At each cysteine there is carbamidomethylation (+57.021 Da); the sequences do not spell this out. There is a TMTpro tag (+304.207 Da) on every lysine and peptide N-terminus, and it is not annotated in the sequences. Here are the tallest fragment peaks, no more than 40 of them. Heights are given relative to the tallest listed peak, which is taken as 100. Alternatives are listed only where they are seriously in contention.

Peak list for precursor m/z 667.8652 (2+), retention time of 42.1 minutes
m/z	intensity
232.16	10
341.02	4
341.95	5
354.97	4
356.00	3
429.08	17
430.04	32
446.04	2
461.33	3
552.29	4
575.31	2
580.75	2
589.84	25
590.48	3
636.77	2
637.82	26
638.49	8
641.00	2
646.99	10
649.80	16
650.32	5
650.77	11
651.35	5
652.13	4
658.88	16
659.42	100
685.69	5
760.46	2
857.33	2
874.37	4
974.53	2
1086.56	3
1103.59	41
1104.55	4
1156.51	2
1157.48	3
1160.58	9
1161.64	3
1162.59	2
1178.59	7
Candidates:
1. RNNWVEGR - 95%
Molecular formula: C51[13C]7H92N18[15N]2O16
Calculated monoisotopic mass: 1333.7176 Da
Matched intensity: 24%
Backbone bonds with an ion: 5 of 7
Neutral mass: 1333.716 Da
Stretches of unproven order: N3-V5
Interpreted peaks: 232.16 y2, 461.33 b1, 575.31 b2, 658.88 prec-H2O 2+, 760.46 y6, 874.37 y7, 974.53 b5, 1086.56 b6-NH3, 1103.59 b6, 1104.55 b6 M+1, 1160.58 b7, 1161.64 b7 M+1

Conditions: In terms of species, the sample is from Streptomyces formicae. Conditions of this sample: material: whole-cell biomass; medium: SFM agar; time: 5 days growth. Proteins were cut into peptides with trypsin. Instrument and fragmentation method: Orbitrap Eclipse, CID. The fragment scans are low resolution (about ±0.5 m/z).